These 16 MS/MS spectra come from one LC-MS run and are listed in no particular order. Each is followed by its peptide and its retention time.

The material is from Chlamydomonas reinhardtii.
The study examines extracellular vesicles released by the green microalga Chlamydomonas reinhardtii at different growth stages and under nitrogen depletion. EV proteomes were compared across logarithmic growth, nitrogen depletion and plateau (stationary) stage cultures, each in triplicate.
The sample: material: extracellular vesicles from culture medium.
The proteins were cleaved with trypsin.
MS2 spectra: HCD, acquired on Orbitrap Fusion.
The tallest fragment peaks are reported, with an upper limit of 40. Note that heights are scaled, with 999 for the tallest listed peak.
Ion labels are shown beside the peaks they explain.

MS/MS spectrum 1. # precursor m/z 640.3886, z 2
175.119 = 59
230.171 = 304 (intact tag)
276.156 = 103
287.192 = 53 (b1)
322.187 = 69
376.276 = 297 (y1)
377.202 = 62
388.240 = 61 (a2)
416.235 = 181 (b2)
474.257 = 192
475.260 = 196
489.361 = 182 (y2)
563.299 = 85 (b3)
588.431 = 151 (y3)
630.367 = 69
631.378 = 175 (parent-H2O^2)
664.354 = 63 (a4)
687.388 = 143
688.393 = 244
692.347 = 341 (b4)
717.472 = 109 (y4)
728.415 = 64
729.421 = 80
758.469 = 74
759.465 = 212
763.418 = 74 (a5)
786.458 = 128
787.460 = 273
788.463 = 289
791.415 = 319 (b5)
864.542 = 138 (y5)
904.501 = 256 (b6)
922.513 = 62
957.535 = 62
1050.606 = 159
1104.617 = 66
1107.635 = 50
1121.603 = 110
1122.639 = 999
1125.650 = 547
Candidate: (tmt)-GEFEVIK(tmt)
Reliability: very high
Elution time: 22.3 minutes

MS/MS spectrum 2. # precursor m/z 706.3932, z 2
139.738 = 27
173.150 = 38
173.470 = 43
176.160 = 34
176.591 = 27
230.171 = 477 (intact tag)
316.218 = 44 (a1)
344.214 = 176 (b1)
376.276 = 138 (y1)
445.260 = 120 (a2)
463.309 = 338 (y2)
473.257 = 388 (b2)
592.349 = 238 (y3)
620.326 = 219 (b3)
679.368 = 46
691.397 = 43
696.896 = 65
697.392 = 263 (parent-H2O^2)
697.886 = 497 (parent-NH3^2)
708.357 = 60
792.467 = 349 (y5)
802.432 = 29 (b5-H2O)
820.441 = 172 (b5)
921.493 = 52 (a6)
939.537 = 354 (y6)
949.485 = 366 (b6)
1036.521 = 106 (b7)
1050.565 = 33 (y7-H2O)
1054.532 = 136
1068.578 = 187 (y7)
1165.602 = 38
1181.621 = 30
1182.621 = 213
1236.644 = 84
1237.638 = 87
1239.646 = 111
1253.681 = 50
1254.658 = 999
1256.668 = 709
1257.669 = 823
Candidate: (tmt)-NEFSLESK(tmt)
Reliability: very high
Elution time: 19.3 minutes

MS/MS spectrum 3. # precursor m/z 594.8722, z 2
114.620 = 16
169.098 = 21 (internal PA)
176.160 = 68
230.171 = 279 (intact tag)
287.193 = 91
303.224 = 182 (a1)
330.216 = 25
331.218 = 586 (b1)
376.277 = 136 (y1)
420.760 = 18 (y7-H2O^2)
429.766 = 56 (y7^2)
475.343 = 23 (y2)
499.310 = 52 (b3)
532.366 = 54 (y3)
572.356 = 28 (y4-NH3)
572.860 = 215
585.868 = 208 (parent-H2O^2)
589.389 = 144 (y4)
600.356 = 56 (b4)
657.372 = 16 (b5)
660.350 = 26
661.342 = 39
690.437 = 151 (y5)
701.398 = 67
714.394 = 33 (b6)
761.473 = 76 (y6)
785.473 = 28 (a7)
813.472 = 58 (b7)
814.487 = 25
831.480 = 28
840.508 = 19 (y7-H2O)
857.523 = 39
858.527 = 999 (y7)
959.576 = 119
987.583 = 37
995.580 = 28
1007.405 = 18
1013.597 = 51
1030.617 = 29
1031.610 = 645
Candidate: (tmt)-TPATGGVK(tmt)
Reliability: very high
Elution time: 10.0 minutes

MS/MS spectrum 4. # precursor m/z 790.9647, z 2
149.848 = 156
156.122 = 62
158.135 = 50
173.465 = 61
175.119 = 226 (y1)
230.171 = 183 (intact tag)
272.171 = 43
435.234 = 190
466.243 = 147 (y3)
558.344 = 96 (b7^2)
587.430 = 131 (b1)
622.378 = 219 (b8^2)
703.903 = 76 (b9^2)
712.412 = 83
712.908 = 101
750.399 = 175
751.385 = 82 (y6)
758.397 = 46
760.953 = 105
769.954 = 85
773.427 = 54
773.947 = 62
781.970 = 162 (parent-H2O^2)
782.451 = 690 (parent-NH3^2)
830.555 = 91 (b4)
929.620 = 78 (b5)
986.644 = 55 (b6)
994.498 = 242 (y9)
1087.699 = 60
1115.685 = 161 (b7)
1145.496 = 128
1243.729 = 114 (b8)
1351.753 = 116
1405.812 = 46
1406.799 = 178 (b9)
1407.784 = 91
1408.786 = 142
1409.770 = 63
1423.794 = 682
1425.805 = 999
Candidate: (tmt)-K(tmt)GSVVGEQYR
Reliability: very high
Elution time: 10.7 minutes

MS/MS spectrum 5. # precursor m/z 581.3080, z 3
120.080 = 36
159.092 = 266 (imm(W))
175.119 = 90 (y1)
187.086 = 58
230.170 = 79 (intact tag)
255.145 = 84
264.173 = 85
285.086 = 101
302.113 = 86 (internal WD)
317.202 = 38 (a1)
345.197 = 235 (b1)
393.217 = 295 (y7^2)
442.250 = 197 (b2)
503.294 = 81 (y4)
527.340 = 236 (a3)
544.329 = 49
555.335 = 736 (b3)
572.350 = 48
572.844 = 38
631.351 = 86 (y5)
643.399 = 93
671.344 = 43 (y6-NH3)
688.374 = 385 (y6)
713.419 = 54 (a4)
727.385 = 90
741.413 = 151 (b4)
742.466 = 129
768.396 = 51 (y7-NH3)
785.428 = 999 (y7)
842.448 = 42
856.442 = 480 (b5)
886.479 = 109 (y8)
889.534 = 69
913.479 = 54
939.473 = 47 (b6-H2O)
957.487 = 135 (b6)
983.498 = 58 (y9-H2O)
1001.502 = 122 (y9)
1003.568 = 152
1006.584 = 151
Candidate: (tmt)-DPIWDTPGQNTLR
Reliability: very high
Likely co-fragmented peptide: (tmt)-SNLVVFPR [z=2] - b3 544.329, b4 643.399, b5 742.466, b6 889.534
Elution time: 22.7 minutes

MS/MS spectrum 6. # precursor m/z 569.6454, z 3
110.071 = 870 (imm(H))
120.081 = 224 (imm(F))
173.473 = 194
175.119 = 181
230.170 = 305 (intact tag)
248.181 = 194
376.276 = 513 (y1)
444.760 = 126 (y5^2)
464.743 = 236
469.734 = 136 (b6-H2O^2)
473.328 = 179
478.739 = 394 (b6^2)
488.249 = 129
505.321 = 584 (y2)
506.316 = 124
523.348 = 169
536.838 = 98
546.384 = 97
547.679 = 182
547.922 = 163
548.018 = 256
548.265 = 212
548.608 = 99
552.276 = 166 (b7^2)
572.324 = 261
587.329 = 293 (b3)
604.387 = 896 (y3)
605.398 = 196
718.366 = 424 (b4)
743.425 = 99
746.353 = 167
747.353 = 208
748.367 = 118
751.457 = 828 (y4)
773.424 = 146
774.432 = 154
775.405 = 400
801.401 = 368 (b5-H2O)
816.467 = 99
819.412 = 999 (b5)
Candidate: (tmt)-EEVMTHFVEK(tmt)
Reliability: very high
Elution time: 21.2 minutes

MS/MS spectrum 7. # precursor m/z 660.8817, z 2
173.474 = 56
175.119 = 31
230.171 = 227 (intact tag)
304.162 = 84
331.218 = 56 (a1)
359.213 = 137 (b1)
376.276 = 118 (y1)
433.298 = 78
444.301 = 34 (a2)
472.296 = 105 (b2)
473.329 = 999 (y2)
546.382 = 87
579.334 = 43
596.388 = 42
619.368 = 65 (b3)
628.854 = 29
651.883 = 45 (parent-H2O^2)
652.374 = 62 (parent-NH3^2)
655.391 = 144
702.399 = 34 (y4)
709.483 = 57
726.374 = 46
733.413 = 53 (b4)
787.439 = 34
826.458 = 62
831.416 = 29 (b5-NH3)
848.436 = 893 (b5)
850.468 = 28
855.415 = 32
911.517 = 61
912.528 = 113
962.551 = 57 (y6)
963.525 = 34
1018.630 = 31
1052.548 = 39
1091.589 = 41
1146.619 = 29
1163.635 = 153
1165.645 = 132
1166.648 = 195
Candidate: (tmt)-EIFNDPK(tmt)
Reliability: very high
Elution time: 19.1 minutes

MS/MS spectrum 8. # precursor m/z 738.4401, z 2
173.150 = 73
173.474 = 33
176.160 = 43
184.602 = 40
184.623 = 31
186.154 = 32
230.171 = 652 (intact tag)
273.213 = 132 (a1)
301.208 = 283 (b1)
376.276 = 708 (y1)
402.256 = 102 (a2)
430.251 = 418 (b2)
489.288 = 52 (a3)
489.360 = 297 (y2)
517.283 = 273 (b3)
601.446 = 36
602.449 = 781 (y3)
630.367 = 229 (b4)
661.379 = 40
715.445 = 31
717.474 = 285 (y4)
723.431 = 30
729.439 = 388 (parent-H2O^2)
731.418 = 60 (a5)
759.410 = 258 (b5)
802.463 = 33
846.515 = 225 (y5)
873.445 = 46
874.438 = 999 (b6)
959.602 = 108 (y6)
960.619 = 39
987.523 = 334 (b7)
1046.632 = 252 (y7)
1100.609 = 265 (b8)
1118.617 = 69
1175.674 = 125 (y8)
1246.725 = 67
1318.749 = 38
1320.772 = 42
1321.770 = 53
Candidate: (tmt)-AESLEDLLK(tmt)
Reliability: very high
Elution time: 30.8 minutes

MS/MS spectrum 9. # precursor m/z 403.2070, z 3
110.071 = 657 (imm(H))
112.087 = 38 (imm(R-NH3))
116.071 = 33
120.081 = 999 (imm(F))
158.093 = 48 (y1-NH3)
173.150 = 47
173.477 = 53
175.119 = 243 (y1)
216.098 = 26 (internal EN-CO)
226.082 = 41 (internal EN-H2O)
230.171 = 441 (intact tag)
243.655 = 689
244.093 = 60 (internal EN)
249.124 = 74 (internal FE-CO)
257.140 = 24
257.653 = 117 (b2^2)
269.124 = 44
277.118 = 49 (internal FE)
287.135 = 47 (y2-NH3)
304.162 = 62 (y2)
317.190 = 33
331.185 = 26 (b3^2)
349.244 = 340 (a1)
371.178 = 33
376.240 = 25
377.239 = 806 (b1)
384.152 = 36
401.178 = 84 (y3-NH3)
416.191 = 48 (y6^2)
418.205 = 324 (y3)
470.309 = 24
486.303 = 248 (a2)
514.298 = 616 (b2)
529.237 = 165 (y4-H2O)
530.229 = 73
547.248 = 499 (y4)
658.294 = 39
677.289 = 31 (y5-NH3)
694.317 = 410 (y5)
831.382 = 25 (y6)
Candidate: (tmt)-FHFENER
Reliability: very high
Elution time: 13.6 minutes

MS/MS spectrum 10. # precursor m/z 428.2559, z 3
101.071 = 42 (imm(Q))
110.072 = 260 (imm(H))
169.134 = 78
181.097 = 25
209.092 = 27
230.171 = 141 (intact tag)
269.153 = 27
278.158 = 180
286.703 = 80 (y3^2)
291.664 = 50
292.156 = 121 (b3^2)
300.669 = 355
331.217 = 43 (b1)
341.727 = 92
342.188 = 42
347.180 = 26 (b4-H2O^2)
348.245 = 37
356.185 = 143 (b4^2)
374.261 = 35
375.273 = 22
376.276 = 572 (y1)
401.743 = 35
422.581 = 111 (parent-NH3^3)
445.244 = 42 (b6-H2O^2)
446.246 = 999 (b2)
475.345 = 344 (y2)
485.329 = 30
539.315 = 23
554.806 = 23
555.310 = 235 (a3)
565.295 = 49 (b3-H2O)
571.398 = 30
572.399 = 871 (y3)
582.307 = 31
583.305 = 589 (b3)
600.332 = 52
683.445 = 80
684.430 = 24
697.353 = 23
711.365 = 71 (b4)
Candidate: (tmt)-TDHQPVK(tmt)
Reliability: very high
Elution time: 6.6 minutes

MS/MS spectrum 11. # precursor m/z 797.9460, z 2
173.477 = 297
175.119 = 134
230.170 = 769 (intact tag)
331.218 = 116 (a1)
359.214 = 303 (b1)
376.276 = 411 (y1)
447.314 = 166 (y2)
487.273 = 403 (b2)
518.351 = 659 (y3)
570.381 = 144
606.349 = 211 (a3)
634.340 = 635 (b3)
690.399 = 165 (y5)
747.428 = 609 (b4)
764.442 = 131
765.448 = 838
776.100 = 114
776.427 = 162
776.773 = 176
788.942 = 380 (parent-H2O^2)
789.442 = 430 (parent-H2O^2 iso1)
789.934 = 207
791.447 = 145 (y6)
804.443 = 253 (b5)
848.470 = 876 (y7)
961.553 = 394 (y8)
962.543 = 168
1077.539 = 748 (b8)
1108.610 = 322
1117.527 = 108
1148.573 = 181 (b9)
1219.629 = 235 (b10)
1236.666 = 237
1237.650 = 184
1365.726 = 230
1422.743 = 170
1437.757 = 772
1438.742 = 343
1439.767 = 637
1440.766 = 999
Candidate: (tmt)-EQFIGTGDAAK(tmt)
Reliability: very high
Elution time: 17.8 minutes

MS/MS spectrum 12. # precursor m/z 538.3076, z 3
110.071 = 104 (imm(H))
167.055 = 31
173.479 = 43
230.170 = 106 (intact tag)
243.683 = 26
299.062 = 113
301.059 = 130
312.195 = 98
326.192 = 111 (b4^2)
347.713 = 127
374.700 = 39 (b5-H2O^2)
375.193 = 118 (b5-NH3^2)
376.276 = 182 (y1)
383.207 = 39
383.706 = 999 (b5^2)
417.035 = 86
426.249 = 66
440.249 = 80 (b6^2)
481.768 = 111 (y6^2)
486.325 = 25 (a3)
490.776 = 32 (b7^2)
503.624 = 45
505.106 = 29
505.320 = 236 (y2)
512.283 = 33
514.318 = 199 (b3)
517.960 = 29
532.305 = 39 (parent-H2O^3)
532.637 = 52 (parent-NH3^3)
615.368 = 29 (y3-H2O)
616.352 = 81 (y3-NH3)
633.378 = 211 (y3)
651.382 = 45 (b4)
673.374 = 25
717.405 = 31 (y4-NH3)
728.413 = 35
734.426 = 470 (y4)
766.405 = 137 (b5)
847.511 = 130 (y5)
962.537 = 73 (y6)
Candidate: (tmt)-LGNHDITQEK(tmt)
Reliability: very high
Elution time: 12.6 minutes

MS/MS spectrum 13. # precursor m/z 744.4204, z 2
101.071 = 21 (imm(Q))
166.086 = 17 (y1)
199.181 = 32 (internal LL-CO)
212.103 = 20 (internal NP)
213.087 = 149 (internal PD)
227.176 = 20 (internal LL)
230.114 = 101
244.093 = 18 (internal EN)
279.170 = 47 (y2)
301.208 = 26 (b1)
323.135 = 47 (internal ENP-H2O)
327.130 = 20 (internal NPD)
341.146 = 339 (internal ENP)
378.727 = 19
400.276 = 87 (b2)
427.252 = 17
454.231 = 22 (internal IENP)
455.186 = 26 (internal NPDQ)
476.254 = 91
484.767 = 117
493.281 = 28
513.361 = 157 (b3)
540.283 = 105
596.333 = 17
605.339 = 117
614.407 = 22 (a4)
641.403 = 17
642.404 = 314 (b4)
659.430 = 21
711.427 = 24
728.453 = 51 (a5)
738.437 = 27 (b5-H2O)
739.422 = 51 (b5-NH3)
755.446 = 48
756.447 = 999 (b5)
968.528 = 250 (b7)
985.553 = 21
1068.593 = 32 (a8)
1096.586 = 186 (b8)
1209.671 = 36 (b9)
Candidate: (tmt)-AVIENPDQLLF
Reliability: very high
Elution time: 34.9 minutes

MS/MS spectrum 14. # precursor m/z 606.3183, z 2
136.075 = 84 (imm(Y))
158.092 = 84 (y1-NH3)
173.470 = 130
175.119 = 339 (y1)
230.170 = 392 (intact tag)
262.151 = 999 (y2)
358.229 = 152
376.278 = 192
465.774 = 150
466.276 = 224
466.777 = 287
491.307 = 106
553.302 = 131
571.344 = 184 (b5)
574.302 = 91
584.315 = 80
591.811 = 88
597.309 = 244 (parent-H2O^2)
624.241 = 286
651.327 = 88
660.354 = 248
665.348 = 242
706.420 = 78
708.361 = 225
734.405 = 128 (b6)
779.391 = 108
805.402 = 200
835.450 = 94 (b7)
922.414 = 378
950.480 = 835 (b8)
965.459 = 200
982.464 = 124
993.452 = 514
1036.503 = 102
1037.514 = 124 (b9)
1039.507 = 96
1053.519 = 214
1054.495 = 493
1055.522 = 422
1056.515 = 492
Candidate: (tmt)-GGVGAYTDSR
Reliability: high
Elution time: 9.1 minutes

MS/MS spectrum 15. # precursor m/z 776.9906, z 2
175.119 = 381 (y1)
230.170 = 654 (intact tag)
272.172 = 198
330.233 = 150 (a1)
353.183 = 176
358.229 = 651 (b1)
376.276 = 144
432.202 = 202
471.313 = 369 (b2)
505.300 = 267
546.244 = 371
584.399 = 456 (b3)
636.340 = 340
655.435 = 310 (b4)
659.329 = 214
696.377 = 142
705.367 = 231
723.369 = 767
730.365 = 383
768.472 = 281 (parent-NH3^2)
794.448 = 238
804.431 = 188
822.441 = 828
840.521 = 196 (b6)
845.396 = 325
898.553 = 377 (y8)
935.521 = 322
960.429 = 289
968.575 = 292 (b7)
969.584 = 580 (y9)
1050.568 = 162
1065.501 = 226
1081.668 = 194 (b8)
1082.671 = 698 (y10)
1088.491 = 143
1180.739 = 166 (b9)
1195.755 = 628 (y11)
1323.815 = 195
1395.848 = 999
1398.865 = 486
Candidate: (tmt)-QILAGQQIVVVR
Reliability: very high
Elution time: 24.8 minutes

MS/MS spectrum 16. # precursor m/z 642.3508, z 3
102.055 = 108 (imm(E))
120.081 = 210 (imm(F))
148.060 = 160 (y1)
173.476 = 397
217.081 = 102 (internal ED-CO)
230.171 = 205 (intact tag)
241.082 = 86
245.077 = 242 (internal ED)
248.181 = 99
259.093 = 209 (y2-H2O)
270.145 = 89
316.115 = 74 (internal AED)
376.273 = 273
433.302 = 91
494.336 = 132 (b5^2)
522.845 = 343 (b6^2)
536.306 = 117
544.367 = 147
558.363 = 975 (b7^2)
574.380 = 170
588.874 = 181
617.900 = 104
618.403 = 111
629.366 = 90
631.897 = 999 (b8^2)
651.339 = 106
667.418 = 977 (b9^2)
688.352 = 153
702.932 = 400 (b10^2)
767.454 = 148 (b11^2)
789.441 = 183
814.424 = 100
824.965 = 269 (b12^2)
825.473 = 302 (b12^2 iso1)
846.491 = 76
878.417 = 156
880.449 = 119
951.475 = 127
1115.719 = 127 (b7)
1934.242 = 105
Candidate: (tmt)-K(tmt)TSVLGAFAAEDEE
Reliability: very high
Elution time: 25.9 minutes